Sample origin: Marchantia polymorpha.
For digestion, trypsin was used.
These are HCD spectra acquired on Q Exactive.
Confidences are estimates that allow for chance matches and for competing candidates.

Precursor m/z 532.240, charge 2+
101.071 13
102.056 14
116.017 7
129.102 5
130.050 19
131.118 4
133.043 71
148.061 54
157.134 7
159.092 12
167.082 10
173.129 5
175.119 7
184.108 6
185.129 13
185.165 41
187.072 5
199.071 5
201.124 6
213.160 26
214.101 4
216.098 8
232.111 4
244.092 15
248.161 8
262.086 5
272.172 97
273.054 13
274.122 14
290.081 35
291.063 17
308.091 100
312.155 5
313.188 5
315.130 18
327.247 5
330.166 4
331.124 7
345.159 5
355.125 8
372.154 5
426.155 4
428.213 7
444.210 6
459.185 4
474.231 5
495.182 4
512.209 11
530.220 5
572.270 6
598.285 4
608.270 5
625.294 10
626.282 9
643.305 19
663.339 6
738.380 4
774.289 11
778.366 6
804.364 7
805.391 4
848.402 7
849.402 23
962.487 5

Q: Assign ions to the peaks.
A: y1 +E = 148.061, y2 +C(+57.02) = 308.091, b2 +LS = 201.124, b4 +QD = 444.210, b5 +Q = 572.270, b6 +A = 643.305, y1-H2O = 130.050, y2-H2O = 290.081, b3-NH3 = 312.155, b6-H2O = 625.294, b6-NH3 = 626.282, b7-H2O = 738.380, a2 = 173.129, QAL internal = 313.188, DQA internal = 315.130, SQD internal = 331.124, ALC(+57.02) internal = 345.159, QDQ internal = 372.154, DQAL internal = 428.213, SQDQ internal = 459.185, imm(Q) = 101.071, imm(E) = 102.056, imm(C(cam)) = 133.043

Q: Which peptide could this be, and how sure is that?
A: LSQDQALC(+57.02)E
Estimated confidence: 0.99
Not ruled out: none

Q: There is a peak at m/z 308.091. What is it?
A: The signal at m/z 308.091 corresponds to y2, namely the last 2 residues (CE), charge 1+.